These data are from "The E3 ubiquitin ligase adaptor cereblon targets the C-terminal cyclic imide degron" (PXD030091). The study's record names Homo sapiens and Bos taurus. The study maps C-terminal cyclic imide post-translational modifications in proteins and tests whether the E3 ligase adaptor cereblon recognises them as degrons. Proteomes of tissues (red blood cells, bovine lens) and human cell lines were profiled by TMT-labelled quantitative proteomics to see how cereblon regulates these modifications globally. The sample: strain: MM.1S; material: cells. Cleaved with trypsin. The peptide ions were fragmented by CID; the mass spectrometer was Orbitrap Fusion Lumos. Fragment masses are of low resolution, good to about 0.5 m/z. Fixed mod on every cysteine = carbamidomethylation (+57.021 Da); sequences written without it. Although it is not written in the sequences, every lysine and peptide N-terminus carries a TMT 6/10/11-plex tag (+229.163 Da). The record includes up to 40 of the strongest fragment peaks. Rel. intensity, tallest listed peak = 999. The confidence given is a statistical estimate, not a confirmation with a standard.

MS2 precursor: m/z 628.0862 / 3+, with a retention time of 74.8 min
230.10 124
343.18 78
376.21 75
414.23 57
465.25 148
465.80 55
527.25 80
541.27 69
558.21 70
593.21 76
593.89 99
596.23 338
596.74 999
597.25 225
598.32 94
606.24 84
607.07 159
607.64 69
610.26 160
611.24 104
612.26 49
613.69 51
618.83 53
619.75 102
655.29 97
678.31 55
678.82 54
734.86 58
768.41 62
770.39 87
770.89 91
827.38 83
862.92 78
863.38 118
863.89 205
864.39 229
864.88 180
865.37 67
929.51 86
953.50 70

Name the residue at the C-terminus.
Lysine, K.

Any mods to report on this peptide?
No reportable modification.

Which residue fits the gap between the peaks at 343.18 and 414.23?
A residue mass of 71.04, that of alanine (A), matches the observed gap of 71.05.

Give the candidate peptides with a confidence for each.
LALAGIGQPVKK, 99%

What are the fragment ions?
- 343.18: b1
- 376.21: y1
- 414.23: b2
- 465.25: y4++
- 527.25: b3
- 655.29: b5
- 678.31: y9++
- 734.86: y10++
- 768.41: b6
- 770.89: y11++
- 929.51: y4
- 953.50: b8

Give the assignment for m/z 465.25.
The peak at m/z 465.25 comes from y4++, that is, the last 4 residues (PVKK), charge 2+.